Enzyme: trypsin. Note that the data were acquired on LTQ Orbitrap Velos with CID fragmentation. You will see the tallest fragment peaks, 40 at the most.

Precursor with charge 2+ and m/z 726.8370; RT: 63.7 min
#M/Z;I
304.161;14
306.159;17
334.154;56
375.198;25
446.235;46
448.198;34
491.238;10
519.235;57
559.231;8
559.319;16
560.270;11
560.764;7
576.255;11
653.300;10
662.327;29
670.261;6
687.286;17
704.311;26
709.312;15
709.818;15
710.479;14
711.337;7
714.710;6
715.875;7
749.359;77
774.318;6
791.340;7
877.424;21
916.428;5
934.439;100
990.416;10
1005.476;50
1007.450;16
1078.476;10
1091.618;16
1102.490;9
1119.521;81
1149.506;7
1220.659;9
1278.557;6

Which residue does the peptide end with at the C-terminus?
R, arginine.

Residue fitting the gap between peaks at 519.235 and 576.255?
Subtraction gives 57.020, which matches the residue mass of glycine (G) (57.021).

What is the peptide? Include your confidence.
{"FWNAGQSCIAAER": "near certain"}

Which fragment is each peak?
y2 304.161
y3 375.198
y4 446.235
y5 559.319
y6 662.327
y7 749.359
y8 877.424
y9 934.439
y10 1005.476
y11 1119.521
y12^2+ 653.300
b2 334.154
b3 448.198
b4 519.235
b5 576.255
b6 704.311
b7 791.340
b10 1078.476
b11 1149.506
b12 1278.557
y9-H2O 916.428
y11-NH3 1102.490
b5-NH3 559.231
b6-NH3 687.286
b7-NH3 774.318
b9-NH3 990.416
a2 306.159
a4 491.238

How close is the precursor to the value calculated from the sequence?
Theory gives m/z 726.8381; the error is then -1.5 ppm.

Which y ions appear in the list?
y2, y3, y4, y5, y6, y7, y8, y9, y10, y11 and y12.

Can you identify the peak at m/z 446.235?
The annotation at m/z 446.235 is y4, which stands for the last 4 residues (AAER), charge 1+.